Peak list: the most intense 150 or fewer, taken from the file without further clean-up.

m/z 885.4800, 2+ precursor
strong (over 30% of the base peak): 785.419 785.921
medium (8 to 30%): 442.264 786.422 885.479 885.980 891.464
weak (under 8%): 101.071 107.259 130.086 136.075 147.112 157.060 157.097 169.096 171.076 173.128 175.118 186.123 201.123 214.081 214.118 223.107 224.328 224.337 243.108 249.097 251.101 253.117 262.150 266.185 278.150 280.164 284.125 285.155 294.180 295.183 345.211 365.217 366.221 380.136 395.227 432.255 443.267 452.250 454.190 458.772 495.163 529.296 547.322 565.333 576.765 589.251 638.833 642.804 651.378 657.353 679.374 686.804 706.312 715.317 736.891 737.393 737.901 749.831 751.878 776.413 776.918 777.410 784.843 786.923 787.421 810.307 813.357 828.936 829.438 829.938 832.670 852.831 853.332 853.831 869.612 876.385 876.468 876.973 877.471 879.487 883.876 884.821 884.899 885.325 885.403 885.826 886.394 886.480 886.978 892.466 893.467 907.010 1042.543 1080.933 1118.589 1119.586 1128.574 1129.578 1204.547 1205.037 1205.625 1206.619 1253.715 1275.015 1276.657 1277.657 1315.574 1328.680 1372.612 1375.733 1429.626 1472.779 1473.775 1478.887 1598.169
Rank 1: LSPPVASGGIPHQSPPTK
ID confidence: 0.99
Mods: none | Precursor error: -1.0 ppm | Cleavages seen: 13 of 17 | Species: Homo sapiens | Observed mass: 1768.945 Da | Residues the ladder does not order: G8-I10, P11-H12, P16-T17
Annotated peaks:
101.071: imm. Q
130.086: y1-17
147.112: y1
173.128: a2
201.123: b2
280.164: b3-18
294.180: internal PPV
295.183: internal PPV isotope
345.211: y3
365.217: internal PPVA
366.221: internal PPVA isotope
395.227: b4
442.264: y4
443.267: y4 isotope
452.250: internal PPVAS
529.296: y5
547.322: b6-18
565.333: b6
638.833: y13^2+
657.353: y6
736.891: y15^2+
737.393: y15^2+ isotope
737.901: y15^2+ 2nd isotope
785.419: y16^2+
785.921: y16^2+ isotope
786.422: y16^2+ 2nd isotope
786.923: y16^2+ 3rd isotope
828.936: y17^2+
829.438: y17^2+ isotope
829.938: y17^2+ 2nd isotope
876.468: precursor-18^2+
876.973: precursor-18^2+ isotope
877.471: precursor-18^2+ 2nd isotope
879.487: b10
885.479: precursor^2+
885.980: precursor^2+ isotope
886.480: precursor^2+ 2nd isotope
886.978: precursor^2+ 3rd isotope
891.464: y8
892.466: y8 isotope
893.467: y8 2nd isotope
1118.589: y11
1119.586: y11 isotope
1205.625: y12
1206.619: y12 isotope
1276.657: y13
1277.657: y13 isotope
1328.680: b14
1375.733: y14
1472.779: y15
1473.775: y15 isotope

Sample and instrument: This sample is of Homo sapiens origin. Sample conditions: strain: K562; material: nuclei; treatment: UV crosslinking; dose: 0.4 J/cm2 UVC; extract: serial poly(A) RNA interactome capture; method: nanoLC-MS/MS Q Exactive Plus, data-dependent; fraction: strong anion exchange pH 11. Digestion of the proteins employed trypsin. The technique used to fragment the peptides was HCD.